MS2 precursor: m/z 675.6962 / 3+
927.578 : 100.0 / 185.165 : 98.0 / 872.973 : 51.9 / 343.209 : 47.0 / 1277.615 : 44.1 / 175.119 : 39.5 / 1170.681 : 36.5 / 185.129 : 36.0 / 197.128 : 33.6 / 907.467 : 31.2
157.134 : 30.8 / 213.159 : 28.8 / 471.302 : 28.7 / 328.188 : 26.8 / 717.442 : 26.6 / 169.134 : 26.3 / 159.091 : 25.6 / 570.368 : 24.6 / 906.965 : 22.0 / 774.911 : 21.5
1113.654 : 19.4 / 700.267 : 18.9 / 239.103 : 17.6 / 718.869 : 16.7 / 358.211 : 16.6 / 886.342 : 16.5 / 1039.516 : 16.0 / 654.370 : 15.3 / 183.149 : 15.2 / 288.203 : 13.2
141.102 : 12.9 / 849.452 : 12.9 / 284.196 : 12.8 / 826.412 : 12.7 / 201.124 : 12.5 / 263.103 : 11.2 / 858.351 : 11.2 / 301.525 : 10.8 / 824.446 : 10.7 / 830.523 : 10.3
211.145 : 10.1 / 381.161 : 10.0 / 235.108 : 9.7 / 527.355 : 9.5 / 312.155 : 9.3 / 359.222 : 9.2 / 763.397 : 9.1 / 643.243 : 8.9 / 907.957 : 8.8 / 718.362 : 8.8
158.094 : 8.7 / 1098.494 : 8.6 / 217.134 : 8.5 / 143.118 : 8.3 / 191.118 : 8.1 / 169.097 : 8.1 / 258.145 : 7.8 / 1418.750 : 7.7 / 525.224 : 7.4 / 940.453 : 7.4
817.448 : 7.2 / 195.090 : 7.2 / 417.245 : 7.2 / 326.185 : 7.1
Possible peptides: {"IVDFAGDHGWPLFVKPAR": "very high, 99%"}
Formula: C97H141N25O23
Share of listed intensity explained: 56%
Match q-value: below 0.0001
Residues whose order the peaks leave open: I1-V2, F4-D7, P16-A17
Peaks accounted for: 141.102 int(PA-CO), 158.094 y1-NH3, 159.091 imm W, 169.097 int(PA), 175.119 y1, 183.149 int(PL-CO), 185.165 a2, 211.145 int(PL), 213.159 b2, 235.108 int(DF-CO), 263.103 int(DF), 326.185 y3-NH3, 328.188 b3, 343.209 y3, 358.211 int(PLF), 359.222 y6^2, 471.302 y4, 570.368 y5, 654.370 y11^2, 717.442 y6, 830.523 y7, 849.452 y15^2, 906.965 y16^2, 907.467 y16^2 M+1, 927.578 y8, 1098.494 b10, 1113.654 y9, 1170.681 y10

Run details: Source organism: Streptomyces peucetius subsp. caesius. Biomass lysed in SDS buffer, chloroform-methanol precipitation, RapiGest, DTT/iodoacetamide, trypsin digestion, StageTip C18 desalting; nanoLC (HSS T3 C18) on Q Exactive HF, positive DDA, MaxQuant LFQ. Peptides were produced with trypsin as the protease. The fragmentation method was HCD, and the measurements were made on Q Exactive HF.